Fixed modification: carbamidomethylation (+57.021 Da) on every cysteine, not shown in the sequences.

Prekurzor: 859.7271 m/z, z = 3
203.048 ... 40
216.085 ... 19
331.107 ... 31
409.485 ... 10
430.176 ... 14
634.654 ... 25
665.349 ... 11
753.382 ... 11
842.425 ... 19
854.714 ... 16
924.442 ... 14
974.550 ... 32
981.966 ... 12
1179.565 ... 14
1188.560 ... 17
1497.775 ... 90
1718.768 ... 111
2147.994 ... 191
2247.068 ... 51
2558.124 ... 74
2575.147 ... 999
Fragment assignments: {"y9": 974.55, "y12^2+ +PEE": 665.35, "y14 +PA": 1497.78, "y16^2+ +GE": 842.43, "y20": 2147.99, "y21 +V": 2247.07, "b1 +(ac)-C": 203.05, "b2 +Q": 331.11, "b3 +V": 430.18}
Match: (ac)-CQVGEDYGEPAPEEPPPAPRPSR
Reliability: 90%
Runners-up: none close
Elemental formula: C110H165N31O39S
Theoretical neutral mass: 2576.1602 Da
Intensity explained: 27%
Protein: Cytoplasmic tRNA 2-thiolation protein 2 (CTU2, Q2VPK5)
Taxon: Homo sapiens
Neutral mass: 2576.159 Da

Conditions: The material is from Homo sapiens. The sample: strain: HCT116; material: cells; treatment: DSP crosslinking; extract: immunoprecipitation, on-bead tryptic digest. The digestion used trypsin. Recorded on Q Exactive Plus. Fragment m/z values are singly charged equivalents where a charge could be assigned, and as recorded otherwise.